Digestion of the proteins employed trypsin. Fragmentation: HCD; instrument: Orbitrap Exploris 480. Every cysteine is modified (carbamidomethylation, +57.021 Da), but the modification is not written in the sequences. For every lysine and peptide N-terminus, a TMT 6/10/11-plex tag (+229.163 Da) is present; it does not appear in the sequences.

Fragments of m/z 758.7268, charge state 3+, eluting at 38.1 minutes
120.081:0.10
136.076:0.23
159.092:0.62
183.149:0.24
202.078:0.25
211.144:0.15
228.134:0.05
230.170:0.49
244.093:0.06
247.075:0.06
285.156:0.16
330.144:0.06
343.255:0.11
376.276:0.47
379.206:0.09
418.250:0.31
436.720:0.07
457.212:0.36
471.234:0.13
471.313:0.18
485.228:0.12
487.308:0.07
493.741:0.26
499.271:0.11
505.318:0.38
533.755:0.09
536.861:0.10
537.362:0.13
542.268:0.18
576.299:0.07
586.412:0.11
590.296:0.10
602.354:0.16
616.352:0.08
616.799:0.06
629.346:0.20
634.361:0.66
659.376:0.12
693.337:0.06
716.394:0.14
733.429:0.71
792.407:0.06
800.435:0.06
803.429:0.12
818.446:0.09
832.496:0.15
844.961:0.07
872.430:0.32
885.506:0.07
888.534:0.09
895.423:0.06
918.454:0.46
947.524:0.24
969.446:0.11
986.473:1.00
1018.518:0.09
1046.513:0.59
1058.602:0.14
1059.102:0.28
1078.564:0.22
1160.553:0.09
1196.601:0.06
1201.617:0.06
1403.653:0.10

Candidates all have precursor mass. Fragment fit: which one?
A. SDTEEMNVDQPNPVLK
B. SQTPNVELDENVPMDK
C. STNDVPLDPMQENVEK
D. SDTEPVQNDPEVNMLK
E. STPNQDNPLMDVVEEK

Best fit: E
Series b and y, matched ions: 1 for A, 1 for B, 3 for C, 1 for D and 12 for E.

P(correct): 0.99
Assigned peaks: 986.473 is b7; 733.429 is y4; 634.361 is y3; 230.170 is whole tag; 376.276 is y1; 505.318 is y2; 457.212 is internal PLMD; 872.430 is b6; 418.250 is b2; 183.149 is internal PL-28; 947.524 is y6; 1078.564 is y7; 629.346 is b4; 832.496 is y5; 211.144 is internal PL; 969.446 is b7-17; 616.352 is y3-18; 487.308 is a3; 1196.601 is b9; 244.093 is internal QD; 247.075 is internal MD